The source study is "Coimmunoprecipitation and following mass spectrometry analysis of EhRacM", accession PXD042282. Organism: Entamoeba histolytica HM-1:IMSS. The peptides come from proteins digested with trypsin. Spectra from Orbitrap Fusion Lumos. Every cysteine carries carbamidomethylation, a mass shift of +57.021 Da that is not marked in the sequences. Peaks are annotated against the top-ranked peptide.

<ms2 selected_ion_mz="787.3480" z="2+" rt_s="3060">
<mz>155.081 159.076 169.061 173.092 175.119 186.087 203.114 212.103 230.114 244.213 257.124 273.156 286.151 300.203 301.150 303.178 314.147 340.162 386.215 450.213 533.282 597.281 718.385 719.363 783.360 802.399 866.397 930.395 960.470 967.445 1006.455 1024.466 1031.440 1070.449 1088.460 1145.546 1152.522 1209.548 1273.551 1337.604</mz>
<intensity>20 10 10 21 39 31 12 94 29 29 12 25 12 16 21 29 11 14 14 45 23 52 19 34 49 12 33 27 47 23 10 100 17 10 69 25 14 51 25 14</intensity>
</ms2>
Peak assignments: y1 +R at 175.119; y2 +Q at 303.178; y3 +M[Oxidation] at 450.213; y4 +F at 597.281; y5 +W at 783.360; y6 +M[Oxidation] at 930.395; y7 +T at 1031.440; y8 +G at 1088.460; y10 +GQ at 1273.551; b2 +AT at 173.092; b3 +G at 230.114; b4 +A at 301.150; y2-NH3 at 286.151; y3-CH4SO at 386.215; y4-CH4SO at 533.282; y5-CH4SO at 719.363; y6-CH4SO at 866.397; y7-CH4SO at 967.445; y8-CH4SO at 1024.466; y8-H2O at 1070.449; y9-CH4SO at 1152.522; y10-CH4SO at 1209.548; y12-CH4SO at 1337.604; b2-H2O at 155.081; b3-H2O at 212.103; b5-H2O at 340.162; a4 at 273.156; TG internal at 159.076; GQ internal at 186.087; AGQ internal at 257.124; GAGQ internal at 314.147
Putative peptide: ATGAGQGTM[Oxidation]WFM[Oxidation]QR
Est. probability: 99%
Competing matches: nothing close
Modified residues: oxidation on M9 and oxidation on M12; Formula: C66H100N20O21S2; Precursor mass error: +0.1 ppm; Cleavages seen: 11 of 13; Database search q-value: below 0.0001; Protein match: Calcium-regulated actin-bundling protein C-terminal domain-containing protein (EHI_086690, C4M8Z5); Protein positions: 350-363; Order not fixed by the main ion series: A1-T2, G5-Q6